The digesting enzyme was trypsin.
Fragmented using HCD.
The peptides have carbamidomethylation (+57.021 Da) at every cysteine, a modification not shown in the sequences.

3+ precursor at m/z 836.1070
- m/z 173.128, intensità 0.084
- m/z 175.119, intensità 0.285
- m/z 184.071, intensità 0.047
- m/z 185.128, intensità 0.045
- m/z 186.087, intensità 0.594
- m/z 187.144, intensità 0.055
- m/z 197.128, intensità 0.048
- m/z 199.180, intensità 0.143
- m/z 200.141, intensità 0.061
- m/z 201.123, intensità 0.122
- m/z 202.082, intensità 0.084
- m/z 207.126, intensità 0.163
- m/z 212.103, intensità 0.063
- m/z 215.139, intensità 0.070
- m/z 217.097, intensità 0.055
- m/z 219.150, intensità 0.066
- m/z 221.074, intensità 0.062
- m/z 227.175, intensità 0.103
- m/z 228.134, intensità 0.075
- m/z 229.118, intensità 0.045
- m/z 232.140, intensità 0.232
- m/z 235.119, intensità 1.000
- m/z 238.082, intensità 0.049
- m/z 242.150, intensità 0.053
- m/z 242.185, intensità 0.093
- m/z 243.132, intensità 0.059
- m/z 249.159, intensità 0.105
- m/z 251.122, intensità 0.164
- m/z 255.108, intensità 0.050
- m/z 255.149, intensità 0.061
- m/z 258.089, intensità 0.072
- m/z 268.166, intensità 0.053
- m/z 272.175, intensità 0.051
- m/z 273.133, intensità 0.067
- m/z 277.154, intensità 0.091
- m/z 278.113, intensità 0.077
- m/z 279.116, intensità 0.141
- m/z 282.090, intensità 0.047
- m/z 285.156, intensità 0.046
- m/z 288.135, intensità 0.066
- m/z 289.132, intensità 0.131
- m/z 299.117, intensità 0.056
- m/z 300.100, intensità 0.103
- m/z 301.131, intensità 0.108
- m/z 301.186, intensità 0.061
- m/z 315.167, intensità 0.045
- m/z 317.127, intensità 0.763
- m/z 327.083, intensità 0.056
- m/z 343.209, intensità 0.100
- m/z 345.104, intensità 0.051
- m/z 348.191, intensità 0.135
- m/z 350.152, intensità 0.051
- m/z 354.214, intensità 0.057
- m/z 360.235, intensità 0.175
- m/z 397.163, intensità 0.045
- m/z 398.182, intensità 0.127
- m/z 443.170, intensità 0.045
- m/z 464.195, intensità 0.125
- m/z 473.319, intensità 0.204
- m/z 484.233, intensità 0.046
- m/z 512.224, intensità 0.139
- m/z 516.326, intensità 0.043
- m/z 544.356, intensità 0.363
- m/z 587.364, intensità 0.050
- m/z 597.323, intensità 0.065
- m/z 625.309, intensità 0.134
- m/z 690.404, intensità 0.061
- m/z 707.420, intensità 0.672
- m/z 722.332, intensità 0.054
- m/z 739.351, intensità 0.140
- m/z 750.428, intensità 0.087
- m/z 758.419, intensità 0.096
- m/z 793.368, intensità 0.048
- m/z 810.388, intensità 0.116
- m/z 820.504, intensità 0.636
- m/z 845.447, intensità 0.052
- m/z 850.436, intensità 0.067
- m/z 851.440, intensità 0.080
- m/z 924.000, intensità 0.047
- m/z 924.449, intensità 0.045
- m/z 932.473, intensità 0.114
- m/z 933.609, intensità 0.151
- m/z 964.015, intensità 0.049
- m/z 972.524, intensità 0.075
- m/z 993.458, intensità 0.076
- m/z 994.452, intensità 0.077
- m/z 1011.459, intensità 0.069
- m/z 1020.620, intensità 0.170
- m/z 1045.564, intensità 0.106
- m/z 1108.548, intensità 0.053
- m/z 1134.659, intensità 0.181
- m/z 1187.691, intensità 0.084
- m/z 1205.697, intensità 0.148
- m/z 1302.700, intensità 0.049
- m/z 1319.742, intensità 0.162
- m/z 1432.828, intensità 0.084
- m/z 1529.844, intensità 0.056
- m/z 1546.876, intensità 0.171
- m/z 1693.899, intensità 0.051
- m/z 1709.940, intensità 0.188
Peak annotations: 175.12 [y1 +R], 232.14 [y2 +G], 360.24 [y3 +K], 473.32 [y4 +L], 544.36 [y5 +A], 707.42 [y6 +Y], 354.21 [y6++], 820.50 [y7 +I], 1020.62 [y9 +SI], 1134.66 [y10 +N], 1205.70 [y11 +A], 1319.74 [y12 +N], 1432.83 [y13 +L], 1546.88 [y14 +N], 1709.94 [y15 +Y], 924.00 [y16++ +H], 972.52 [y17++ +P], 186.09 [b2 +NA], 317.13 [b3 +M], 464.20 [b4 +F], 343.21 [y3-NH3], 1187.69 [y11-H2O], 1529.84 [y14-NH3], 964.02 [y17-NH3++], 299.12 [b3-H2O], 300.10 [b3-NH3], 289.13 [a3], 173.13 [int(SI-CO)], 184.07 [int(NS-H2O)], 185.13 [int(AL)], 197.13 [int(VP)], 199.18 [int(II-CO)], 200.14 [int(NL-CO)], 201.12 [int(SI)], 202.08 [int(NS)], 207.13 [int(PH-CO)], 227.18 [int(II)], 228.13 [int(NL)], 235.12 [int(PH)], 242.19 [int(LK)], 249.16 [int(IY-CO)], 251.12 [int(MF-CO)], 273.13 [int(HY-CO)], 277.15 [int(IY)], 278.11 [int(YN)], 279.12 [int(MF)], 301.13 [int(HY)], 315.17 [int(NSI)], 348.19 [int(IYA)], 350.15 [int(AMF)], 398.18 [int(PHY)], 512.22 [int(PHYN)], 625.31 [int(PHYNL)], 739.35 [int(PHYNLN)]
Candidate sequences:
1. NAMFVPHYNLNANSIIYALKGR (prob. 50%)
2. NAMFVPHYNLNANSILYALKGR (prob. 50%)
Measured neutral mass: 2505.299 Da